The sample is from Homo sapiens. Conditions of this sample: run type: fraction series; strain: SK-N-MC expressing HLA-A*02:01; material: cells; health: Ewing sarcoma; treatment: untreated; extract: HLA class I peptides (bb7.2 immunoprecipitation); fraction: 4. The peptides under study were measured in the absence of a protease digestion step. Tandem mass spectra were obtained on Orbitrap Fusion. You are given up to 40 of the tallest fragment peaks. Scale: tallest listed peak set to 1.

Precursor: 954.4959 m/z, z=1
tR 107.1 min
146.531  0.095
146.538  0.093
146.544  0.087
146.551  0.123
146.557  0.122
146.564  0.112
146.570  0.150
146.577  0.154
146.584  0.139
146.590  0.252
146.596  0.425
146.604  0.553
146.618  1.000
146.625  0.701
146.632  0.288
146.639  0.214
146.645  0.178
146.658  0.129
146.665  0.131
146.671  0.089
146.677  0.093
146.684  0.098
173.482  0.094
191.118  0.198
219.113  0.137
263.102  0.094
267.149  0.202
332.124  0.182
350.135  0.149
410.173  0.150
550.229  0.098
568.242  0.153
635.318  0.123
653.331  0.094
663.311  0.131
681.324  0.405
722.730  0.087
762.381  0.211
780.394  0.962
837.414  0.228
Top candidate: AFFDSIVGV, 98%
PTMs: none
Molecular formula: C46H67N9O13
Calculated mass: 953.4858 Da
Intensity explained: 35%
Backbone bonds with an ion: 5 of 8
Stretches of unproven order: A1-F2, F3-S5
Fragment assignments: b2 +AF = 219.113 | b5 +FDS = 568.242 | b6 +I = 681.324 | b7 +V = 780.394 | b8 +G = 837.414 | b5-18 = 550.229 | b6-18 = 663.311 | b7-18 = 762.381 | a2 = 191.118 | a6 = 653.331 | FDS-18 internal = 332.124 | FDS internal = 350.135 | FFD internal = 410.173